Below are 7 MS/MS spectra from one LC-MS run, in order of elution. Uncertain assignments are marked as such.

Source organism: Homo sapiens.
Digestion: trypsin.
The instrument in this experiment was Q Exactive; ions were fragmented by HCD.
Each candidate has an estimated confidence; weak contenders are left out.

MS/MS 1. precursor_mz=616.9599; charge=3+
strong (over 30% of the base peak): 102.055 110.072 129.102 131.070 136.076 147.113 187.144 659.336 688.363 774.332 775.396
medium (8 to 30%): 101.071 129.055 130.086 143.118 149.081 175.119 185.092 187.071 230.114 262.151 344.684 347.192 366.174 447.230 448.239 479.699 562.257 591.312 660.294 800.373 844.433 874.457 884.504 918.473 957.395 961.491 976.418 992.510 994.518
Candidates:
#1 ERESSANNSVSPSESLR - confident
Peaks accounted for: 102.06 = a1, 175.12 = y1, 344.68 = y6^2+, 479.70 = b9-17^2+, 591.31 = y5, 660.29 = b6, 688.36 = y6, 774.33 = b7, 775.40 = y7, 874.46 = y8, 957.40 = b9-18, 961.49 = y9

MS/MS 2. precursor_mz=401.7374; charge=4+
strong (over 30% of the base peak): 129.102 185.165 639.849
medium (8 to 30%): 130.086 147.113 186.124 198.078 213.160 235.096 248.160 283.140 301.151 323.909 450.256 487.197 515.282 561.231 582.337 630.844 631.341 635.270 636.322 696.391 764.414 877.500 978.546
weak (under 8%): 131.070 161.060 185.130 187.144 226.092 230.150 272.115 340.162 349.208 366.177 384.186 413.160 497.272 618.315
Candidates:
#1 VLLHWDLLRWPR - leaning
#2 VLIPIHEANRDAKK - doubtful
Peaks accounted for (first sequence): 185.17 = a2, 213.16 = b2, 630.84 = y9-18^2+, 631.34 = y9-17^2+, 639.85 = y9^2+, 696.39 = y10^2+, 764.41 = b6, 877.50 = b7

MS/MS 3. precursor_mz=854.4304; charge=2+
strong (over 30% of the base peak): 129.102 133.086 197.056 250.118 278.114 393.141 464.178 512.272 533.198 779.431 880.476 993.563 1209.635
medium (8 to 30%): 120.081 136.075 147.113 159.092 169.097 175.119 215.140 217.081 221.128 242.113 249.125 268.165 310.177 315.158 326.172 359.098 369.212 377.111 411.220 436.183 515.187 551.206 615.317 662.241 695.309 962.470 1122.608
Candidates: unknown

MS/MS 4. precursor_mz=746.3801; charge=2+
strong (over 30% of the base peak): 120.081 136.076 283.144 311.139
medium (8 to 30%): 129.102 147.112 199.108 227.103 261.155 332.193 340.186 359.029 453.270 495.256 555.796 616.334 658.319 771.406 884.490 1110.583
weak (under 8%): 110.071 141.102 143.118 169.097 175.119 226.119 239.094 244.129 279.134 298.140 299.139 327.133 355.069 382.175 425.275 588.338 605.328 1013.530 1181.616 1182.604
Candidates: none found

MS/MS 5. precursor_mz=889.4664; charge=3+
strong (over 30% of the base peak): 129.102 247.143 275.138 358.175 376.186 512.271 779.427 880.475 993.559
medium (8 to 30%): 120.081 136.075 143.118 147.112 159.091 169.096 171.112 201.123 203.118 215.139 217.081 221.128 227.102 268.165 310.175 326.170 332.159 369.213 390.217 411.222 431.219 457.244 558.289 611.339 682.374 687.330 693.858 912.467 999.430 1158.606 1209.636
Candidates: none found

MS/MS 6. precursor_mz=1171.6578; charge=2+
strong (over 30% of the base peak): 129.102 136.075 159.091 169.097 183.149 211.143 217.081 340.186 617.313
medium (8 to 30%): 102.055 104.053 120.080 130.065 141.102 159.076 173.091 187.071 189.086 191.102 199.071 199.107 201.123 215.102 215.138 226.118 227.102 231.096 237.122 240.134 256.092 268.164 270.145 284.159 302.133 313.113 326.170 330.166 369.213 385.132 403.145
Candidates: no peptide assigned

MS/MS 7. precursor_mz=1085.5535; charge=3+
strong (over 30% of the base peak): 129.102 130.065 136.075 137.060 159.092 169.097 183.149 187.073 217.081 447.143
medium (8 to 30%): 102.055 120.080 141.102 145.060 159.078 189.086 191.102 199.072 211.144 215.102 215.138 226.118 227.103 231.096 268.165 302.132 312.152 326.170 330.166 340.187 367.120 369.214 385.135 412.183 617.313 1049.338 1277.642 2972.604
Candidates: unassigned